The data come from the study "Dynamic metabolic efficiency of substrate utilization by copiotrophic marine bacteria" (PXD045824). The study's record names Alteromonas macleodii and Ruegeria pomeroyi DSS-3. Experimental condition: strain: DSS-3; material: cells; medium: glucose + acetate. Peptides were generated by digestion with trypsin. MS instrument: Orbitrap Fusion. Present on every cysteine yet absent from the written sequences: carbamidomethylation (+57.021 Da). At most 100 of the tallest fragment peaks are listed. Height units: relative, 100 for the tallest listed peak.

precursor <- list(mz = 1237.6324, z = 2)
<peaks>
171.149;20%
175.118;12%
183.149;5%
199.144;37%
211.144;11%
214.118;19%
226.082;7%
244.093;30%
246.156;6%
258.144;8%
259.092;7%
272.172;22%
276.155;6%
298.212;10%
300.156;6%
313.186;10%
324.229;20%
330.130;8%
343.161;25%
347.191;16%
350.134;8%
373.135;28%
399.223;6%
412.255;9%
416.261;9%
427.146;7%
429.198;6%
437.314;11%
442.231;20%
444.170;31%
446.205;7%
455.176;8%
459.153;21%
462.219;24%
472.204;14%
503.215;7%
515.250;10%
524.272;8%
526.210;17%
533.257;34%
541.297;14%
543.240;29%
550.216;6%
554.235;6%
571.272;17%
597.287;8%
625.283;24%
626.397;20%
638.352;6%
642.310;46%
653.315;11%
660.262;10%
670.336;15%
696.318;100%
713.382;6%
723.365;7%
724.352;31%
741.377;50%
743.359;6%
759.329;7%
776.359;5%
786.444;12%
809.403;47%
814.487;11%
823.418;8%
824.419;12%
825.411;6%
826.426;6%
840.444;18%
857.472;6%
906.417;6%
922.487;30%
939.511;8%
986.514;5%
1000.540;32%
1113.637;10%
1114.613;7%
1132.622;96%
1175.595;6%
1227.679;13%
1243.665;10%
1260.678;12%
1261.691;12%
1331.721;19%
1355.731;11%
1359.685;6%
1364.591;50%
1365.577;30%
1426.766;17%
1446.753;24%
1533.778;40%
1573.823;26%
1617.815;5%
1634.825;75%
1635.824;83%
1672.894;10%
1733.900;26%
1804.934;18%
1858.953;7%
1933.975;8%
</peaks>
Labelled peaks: 171.149 [a2], 183.149 [int(PL-CO)], 199.144 [b2], 211.144 [int(PL)], 214.118 [int(VN)], 226.082 [int(NE-H2O)], 244.093 [int(NE)], 258.144 [y2-H2O], 259.092 [int(EE)], 276.155 [y2], 298.212 [b3], 300.156 [int(EAV)], 313.186 [int(VVN)], 324.229 [int(PLL)], 330.130 [int(EEA)], 343.161 [int(VNE)], 347.191 [y3], 350.134 [int(YAD)], 373.135 [int(NEE)], 412.255 [b4], 429.198 [int(EEAV)], 437.314 [int(PLLI)], 442.231 [int(VVNE)], 444.170 [int(NEEA)], 462.219 [y4], 472.204 [int(VNEE)], 515.250 [y5-H2O], 524.272 [b5-NH3], 533.257 [y5], 541.297 [b5], 653.315 [b6-NH3], 670.336 [b6], 696.318 [y6], 713.382 [a7], 723.365 [b7-H2O], 724.352 [b7-NH3], 741.377 [b7], 809.403 [y7], 823.418 [b8-NH3], 840.444 [b8], 922.487 [y8], 1114.613 [y10-H2O], 1132.622 [y10], 1243.665 [y11-NH3], 1260.678 [y11], 1261.691 [y11 isotope], 1331.721 [y12], 1446.753 [y13], 1533.778 [y14], 1634.825 [y15], 1635.824 [y15 isotope], 1733.900 [y16], 1804.934 [y17], 1933.975 [y18]
Ranked matches:
1. VVVNEEAVTSDAQPLLIYADAEK, 0.99
Modifications: none; Chemical formula: C109H176N26O39; Monoisotopic mass: 2473.2588 Da; Share of listed intensity explained: 67%; Bond coverage: 19 of 22; Protein: ATP-dependent Clp protease ATP-binding subunit ClpX (clpX, Q5LUP9); Residues: 394-416; Organism: Ruegeria pomeroyi; Observed mass: 2473.250 Da